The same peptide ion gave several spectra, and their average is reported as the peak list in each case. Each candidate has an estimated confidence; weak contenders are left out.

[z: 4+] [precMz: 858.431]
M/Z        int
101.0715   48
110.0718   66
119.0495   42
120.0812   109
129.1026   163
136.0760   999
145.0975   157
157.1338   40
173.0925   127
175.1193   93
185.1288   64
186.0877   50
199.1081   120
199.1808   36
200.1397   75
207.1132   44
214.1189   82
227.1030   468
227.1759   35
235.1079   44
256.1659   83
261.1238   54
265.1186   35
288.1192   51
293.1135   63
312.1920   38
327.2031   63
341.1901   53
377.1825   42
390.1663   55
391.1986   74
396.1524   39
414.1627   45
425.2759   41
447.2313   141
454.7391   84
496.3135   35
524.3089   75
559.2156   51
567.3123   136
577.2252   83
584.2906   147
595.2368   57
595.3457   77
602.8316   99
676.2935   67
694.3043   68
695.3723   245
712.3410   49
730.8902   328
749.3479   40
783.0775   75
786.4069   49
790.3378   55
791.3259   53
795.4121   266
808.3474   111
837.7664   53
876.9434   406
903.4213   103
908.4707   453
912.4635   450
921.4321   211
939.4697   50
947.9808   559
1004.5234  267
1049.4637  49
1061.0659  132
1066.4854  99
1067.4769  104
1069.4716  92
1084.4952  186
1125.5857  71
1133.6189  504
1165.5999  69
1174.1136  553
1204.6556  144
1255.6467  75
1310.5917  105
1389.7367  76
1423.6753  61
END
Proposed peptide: TADGSYVNLYPELLAAYEAGQAPKPNIHGNTR
Match confidence: 0.99
Elemental formula: C152H232N42O49
Share of listed intensity explained: 91%
Bond coverage: 22 of 31
Protein match: Alpha-galactosidase (melA, P06720)
Position in protein: 214-245
Stretches of unproven order: T1-A2, G4-Y6, G20-Q21, P23-K24, P25-I27, G29-T31
Peak annotations:
- Y immonium, 136.0760
- y18^2, 947.9808
- y22^2, 1174.1136
- y10, 1133.6189
- internal PE, 227.1030
- y8, 908.4707
- y17^2, 912.4635
- y16^2, 876.9434
- y14^2, 730.8902
- y19^2, 1004.5234
- y15^2, 795.4121
- y13^2, 695.3723
- b9, 921.4321
- b10, 1084.4952
- a2, 145.0975
- y5, 584.2906
- y11, 1204.6556
- y4, 447.2313
- y10^2, 567.3123
- y20^2, 1061.0659
- b2, 173.0925
- internal PE-28, 199.1081
- b8, 808.3474
- b12, 1310.5917
- b10-17, 1067.4769
- b9-18, 903.4213
- b10-18, 1066.4854
- y11^2, 602.8316
- y1, 175.1193
- y8^2, 454.7391
- b6-18, 577.2252
- internal LAA, 256.1659
- internal VN, 214.1189
- internal PELLAA, 595.3457
- y13, 1389.7367
- y22^3, 783.0775
- internal PELLA, 524.3089
- y23^2, 1255.6467
- internal NLY, 391.1986
- y21^2, 1125.5857
- y22-17^2, 1165.5999
- b7, 694.3043
- b7-18, 676.2935
- H immonium, 110.0718
- internal LA, 185.1288
- internal VNL, 327.2031
- internal YE, 293.1135
- b13, 1423.6753
- b6, 595.2368
- internal YPE, 390.1663
- b8-18, 790.3378
- internal YP, 261.1238
- b8-17, 791.3259
- b3, 288.1192
- y18-17^2, 939.4697
- internal GQ, 186.0877
- y15-18^2, 786.4069
- Q immonium, 101.0715
- b5-18, 414.1627
- internal AY, 235.1079
- internal AY-28, 207.1132
- internal YVN, 377.1825
- internal LA-28, 157.1338
- internal LL-28, 199.1808
- internal LL, 227.1759
- internal YE-28, 265.1186

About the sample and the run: The sample originates from Escherichia coli. The peptide ions were fragmented by HCD.